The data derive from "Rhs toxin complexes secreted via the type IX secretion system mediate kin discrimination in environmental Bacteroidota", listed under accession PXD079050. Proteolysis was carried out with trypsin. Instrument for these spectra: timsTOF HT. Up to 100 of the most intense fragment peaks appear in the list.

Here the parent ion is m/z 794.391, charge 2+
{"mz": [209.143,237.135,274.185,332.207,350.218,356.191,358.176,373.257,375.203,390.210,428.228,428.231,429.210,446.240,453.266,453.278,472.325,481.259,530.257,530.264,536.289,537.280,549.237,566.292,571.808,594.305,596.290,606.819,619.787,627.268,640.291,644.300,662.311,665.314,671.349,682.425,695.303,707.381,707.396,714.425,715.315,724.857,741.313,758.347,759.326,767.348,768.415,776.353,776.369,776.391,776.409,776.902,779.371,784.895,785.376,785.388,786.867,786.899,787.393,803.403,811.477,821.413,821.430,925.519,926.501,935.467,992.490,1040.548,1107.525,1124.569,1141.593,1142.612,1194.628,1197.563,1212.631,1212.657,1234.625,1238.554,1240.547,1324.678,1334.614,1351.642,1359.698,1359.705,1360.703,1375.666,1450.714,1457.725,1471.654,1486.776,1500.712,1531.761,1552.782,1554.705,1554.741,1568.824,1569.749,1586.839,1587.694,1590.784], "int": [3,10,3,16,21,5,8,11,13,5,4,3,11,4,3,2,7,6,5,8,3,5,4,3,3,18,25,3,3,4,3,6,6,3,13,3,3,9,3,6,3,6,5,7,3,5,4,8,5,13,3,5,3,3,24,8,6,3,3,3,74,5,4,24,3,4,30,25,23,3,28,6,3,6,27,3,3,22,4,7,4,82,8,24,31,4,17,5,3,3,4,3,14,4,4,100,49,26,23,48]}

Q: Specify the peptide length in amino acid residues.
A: A total of 15 residues.

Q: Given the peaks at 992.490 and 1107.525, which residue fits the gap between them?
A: The difference is 115.035, which corresponds to aspartate (D), residue mass 115.027.

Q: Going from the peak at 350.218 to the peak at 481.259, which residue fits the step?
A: The gap equals 131.041 and corresponds to methionine (M), which has a residue mass of 131.040.

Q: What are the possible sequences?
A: HVIMDGNNLGFTGGR
Certainty: 0.99
Other possibilities: -

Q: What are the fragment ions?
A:
| m/z | ion |
|---|---|
| 209.143 | a2 |
| 237.135 | b2 |
| 332.207 | b3-H2O |
| 350.218 | b3 |
| 390.210 | y4 |
| 453.266 | a4 |
| 481.259 | b4 |
| 537.280 | y5 |
| 594.305 | y6 |
| 596.290 | b5 |
| 619.787 | y12++ |
| 707.381 | y7 |
| 767.348 | b7 |
| 785.388 | precursor-H2O++ |
| 803.403 | y8-H2O |
| 821.430 | y8 |
| 935.467 | y9 |
| 992.490 | y10 |
| 1107.525 | y11 |
| 1238.554 | y12 |
| 1334.614 | y13-NH3 |
| 1351.642 | y13 |
| 1450.714 | y14 |
Likely also present: QVFATDNPNQVVVR (2+, m/z 793.92): y3 373.257, b3 375.203, b4 446.240, y4 472.325, b6 662.311, y6 714.425, b7 776.353, y7 811.477, y8 925.519, y9 1040.548, y10 1141.593, y11 1212.631, y12 1359.705